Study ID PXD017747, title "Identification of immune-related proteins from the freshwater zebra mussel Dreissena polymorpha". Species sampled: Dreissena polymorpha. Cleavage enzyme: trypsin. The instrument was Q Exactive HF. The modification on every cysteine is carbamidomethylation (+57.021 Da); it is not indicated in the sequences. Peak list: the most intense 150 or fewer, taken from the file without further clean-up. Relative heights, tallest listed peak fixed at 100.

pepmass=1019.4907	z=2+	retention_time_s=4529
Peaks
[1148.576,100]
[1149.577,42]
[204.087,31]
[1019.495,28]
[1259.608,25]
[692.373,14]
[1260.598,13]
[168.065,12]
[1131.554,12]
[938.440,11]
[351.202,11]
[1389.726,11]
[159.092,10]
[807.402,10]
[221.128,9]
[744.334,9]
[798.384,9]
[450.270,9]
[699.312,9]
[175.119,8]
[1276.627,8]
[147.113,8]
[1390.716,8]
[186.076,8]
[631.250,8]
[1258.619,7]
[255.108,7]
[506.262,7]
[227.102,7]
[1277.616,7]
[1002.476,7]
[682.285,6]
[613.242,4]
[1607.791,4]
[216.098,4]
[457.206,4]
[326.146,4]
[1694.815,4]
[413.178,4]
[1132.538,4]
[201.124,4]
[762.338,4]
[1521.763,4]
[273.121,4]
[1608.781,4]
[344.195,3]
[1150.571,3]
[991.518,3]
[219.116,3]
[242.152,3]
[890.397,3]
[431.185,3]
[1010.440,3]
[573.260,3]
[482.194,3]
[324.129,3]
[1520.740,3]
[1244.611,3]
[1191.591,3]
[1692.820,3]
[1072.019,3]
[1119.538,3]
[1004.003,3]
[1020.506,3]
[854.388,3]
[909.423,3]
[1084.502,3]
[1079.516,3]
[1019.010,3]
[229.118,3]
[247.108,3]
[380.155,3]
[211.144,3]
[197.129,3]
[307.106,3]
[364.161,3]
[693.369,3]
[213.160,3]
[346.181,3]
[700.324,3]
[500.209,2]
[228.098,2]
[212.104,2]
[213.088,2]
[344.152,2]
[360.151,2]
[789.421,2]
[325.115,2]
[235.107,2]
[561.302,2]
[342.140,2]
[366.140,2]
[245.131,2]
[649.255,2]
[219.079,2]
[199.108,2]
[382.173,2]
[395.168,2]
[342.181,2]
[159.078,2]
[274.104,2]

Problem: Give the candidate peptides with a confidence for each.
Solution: AGGSASSMLQPLMDNQVGFK
Confidence in the match: 99%

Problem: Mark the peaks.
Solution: y1 147.113; int(PL) 211.144; int(GSA) 216.098; int(SM) 219.079; int(LQ) 242.152; int(ML) 245.131; b4-H2O 255.108; b4 273.121; b5-H2O 326.146; int(PLM) 342.181; b5 344.152; y3 351.202; b6-H2O 413.178; b6 431.185; y4 450.270; int(DNQV) 457.206; b7-H2O 500.209; y5-NH3 561.302; b8-H2O 631.250; b8 649.255; y6 692.373; int(PLMDNQ) 699.312; b9-H2O 744.334; b9 762.338; y7 807.402; b10 890.397; y8 938.440; precursor++ 1019.495; y10-NH3 1131.554; y10 1148.576; y10 isotope 1149.577; y10 2nd isotope 1150.571; y11-H2O 1258.619; y11-NH3 1259.608; y11 1276.627; y12 1389.726; y13 1520.740; y14 1607.791; y14 isotope 1608.781; y15 1694.815